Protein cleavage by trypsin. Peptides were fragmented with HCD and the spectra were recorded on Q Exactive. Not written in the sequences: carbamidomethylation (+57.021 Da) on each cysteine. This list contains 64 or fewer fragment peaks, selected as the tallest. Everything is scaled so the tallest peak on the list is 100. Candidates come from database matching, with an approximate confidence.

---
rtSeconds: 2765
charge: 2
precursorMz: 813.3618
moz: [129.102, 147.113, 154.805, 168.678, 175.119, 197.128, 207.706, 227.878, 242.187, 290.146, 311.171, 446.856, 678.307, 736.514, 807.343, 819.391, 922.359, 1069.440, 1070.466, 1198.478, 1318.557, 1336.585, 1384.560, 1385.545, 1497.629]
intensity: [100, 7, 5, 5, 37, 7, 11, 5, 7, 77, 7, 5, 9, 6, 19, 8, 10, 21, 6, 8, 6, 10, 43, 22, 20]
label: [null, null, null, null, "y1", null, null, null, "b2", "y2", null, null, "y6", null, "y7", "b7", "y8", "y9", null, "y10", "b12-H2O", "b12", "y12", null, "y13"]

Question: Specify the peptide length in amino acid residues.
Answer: Its length is 14 residues.

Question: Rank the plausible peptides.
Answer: KLGEEFDETTADDR
ID confidence: confident, 99%

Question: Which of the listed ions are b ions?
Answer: b2, b7 and b12.

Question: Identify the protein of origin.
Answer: Fatty acid binding protein 3 (FABP3, A0A674GTS8), residues 102 to 115 (other genes whose proteins hold it: 2).

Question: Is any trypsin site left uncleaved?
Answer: 1; cleavage was missed after K1.